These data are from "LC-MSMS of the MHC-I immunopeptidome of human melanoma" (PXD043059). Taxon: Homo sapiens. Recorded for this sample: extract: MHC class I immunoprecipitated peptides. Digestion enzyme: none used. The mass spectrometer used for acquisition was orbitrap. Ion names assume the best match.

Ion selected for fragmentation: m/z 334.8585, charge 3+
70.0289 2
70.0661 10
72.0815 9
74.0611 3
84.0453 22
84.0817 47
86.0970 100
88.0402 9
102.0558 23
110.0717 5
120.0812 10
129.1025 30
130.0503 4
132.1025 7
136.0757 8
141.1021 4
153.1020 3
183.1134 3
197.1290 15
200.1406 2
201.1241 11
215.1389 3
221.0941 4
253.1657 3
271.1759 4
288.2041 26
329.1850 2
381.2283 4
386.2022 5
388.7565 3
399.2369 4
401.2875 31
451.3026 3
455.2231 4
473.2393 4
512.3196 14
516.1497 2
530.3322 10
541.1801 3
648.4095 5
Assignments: 132.1025 = y1, 288.2041 = y2, 401.2875 = y3, 530.3322 = y4, 200.1406 = b2, 329.1850 = b3, 386.2022 = b4, 473.2393 = b5, 271.1759 = y2-NH3, 512.3196 = y4-H2O, 183.1134 = b2-NH3, 455.2231 = b5-H2O, 381.2283 = internal-EIR-H2O, 399.2369 = internal-EIR, 84.0453 = imm(E-H2O), 84.0817 = imm(K-NH3), 86.0970 = imm(L/I), 102.0558 = imm(E)
Suggested sequence: KAEGSEIRL 99%
Share of listed intensity explained: 67%
Cleavages seen: 7 of 8
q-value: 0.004
Protein: Protein disulfide-isomerase (P4HB, P07237)
Residues: 71-79
Taxon: Homo sapiens